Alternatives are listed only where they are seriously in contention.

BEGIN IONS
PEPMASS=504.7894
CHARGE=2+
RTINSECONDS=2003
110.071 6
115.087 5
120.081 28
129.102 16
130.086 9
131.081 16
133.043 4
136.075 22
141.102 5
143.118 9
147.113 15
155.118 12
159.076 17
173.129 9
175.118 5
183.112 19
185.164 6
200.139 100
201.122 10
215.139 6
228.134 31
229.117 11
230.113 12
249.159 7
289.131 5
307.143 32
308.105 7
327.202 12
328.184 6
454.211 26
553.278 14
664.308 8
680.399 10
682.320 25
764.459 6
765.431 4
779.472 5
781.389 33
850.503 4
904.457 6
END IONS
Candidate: SAAVSISVFK (confidence 85%); alternatively something unlisted (confidence 15%)
Mods: none
Precursor error: -0.9 ppm
Matched intensity: 23%
Measured neutral mass: 1007.564 Da
Termini: one end was not made by the enzyme
Order not shown by the fragments: S1-A2, S5-F9
Labelled peaks: 120.08: immonium F; 129.10: y1-H2O; 130.09: y1-NH3; 131.08: a2; 147.11: y1; 159.08: b2; 230.11: b3; 680.40: y6; 779.47: y7; 850.50: y8

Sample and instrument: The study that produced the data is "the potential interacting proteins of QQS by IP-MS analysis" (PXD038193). Organism: Arabidopsis thaliana. The peptides result from digestion with trypsin. Instrument: LTQ; fragmentation: HCD.